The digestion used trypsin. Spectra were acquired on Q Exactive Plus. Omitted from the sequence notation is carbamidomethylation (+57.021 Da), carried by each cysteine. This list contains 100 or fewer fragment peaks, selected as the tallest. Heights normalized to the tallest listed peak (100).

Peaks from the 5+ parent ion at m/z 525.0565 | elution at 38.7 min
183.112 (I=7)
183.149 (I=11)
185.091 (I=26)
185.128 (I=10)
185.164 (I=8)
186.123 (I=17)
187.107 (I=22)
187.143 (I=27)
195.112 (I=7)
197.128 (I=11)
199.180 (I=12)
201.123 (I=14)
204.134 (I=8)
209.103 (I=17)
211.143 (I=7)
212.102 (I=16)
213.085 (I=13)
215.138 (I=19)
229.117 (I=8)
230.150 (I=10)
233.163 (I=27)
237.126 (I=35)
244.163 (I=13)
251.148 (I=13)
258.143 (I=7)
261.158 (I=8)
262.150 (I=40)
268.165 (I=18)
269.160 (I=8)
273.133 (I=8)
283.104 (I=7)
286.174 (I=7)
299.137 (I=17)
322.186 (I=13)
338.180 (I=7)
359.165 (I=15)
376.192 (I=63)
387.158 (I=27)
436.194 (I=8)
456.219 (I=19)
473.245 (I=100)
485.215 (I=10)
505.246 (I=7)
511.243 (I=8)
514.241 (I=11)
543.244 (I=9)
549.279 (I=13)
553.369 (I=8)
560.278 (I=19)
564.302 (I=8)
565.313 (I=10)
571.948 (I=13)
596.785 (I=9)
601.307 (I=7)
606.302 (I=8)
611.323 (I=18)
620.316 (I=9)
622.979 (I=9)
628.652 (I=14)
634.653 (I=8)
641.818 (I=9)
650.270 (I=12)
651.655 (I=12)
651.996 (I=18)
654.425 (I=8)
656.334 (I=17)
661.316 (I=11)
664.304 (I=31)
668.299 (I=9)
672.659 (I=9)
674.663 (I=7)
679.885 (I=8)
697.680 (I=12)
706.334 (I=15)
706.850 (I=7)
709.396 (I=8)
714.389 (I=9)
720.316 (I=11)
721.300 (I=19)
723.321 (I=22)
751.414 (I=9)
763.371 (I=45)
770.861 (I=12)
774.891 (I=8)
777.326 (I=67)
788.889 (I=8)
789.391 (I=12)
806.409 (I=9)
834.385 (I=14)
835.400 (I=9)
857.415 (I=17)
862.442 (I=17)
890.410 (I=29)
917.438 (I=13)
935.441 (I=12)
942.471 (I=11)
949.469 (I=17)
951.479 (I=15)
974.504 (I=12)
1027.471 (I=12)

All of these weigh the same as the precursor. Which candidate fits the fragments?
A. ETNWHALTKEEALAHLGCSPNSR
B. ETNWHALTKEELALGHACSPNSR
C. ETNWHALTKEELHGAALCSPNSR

Best fit: A

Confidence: confident, 99%
Peak identities: 185.091 is internal SP; 185.128 is internal AL; 187.143 is internal LT-CO; 197.128 is internal LT-H2O; 209.103 is internal HA; 212.102 is internal PN; 213.085 is b2-H2O; 215.138 is internal LT; 230.150 is internal TK; 237.126 is y4++; 251.148 is internal HL; 258.143 is internal KE; 262.150 is y2; 268.165 is internal ALT-H2O; 286.174 is internal ALT; 322.186 is internal HAL; 359.165 is y3-NH3; 376.192 is y3; 456.219 is y4-NH3; 473.245 is y4; 514.241 is y9++; 543.244 is y5-NH3; 560.278 is y5; 596.785 is b10-H2O++; 606.302 is y11++; 634.653 is b17+++; 641.818 is y12++; 650.270 is b5-H2O; 651.996 is y18+++; 661.316 is b11-H2O++; 697.680 is y19+++; 706.334 is y13++; 720.316 is y6; 721.300 is b6-H2O; 770.861 is y14++; 777.326 is y7; 788.889 is b14-H2O++; 789.391 is b14-NH3++; 834.385 is b7-H2O; 857.415 is b15-H2O++; 890.410 is y8; 935.441 is b8-H2O; 942.471 is b17-H2O++; 951.479 is b17++; 1027.471 is y9